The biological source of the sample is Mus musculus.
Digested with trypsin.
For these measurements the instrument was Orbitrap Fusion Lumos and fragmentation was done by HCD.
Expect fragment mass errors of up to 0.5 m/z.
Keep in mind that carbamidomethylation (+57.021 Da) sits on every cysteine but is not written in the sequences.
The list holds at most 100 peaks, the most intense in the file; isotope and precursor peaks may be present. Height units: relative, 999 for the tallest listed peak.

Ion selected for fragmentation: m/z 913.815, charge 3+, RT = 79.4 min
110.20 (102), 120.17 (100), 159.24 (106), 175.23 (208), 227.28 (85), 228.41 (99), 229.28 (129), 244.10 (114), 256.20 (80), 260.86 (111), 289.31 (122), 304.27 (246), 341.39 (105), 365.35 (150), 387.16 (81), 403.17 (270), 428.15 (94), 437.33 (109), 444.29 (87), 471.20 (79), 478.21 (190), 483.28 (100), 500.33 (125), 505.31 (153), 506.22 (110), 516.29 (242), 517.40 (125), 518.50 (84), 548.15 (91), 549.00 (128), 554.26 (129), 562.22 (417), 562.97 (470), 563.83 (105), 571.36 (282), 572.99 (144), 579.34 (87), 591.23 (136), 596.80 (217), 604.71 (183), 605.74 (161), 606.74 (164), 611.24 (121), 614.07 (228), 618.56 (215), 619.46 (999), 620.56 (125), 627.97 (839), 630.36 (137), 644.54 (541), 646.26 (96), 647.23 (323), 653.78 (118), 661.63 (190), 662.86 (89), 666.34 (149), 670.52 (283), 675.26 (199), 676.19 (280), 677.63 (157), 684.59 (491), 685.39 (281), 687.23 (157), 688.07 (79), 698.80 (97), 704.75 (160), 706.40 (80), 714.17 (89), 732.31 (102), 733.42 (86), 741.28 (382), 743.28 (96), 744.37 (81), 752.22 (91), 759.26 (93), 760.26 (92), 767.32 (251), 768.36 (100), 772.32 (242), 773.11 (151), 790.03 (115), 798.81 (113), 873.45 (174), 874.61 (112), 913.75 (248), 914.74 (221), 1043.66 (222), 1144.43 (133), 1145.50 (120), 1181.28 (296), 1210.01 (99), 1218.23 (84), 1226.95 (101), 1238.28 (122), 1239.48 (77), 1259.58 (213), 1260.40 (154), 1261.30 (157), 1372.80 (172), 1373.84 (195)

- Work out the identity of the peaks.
  175.23 = y1+; 304.27 = y2+; 516.29 = y4+; 644.54 = y5+; 772.32 = y6+; 873.45 = y7+; 1043.66 = y9+; 572.99 = y10++; 1259.58 = y11+; 630.36 = y11++; 1372.80 = y12+; 571.36 = b9++; 627.97 = b10++; 684.59 = b11++; 741.28 = b12++; 646.26 = b5-H2O+; 647.23 = b5-NH3+; 759.26 = b6-H2O+; 403.17 = y3+ or b3+; 110.20 = imm H; 120.17 = imm F; 874.61 = y7+ isotope; 1260.40 = y11+ isotope

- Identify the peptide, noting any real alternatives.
  QCNNFLLHNLILDTGITQQLVER (very strong)

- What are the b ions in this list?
  b9, b10, b11 and b12.

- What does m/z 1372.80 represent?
  For m/z 1372.80, the assignment is y12+: the last 12 residues (LDTGITQQLVER), charge 1+.

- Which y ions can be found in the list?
  y1, y2, y4, y5, y6, y7, y9, y10, y11 and y12.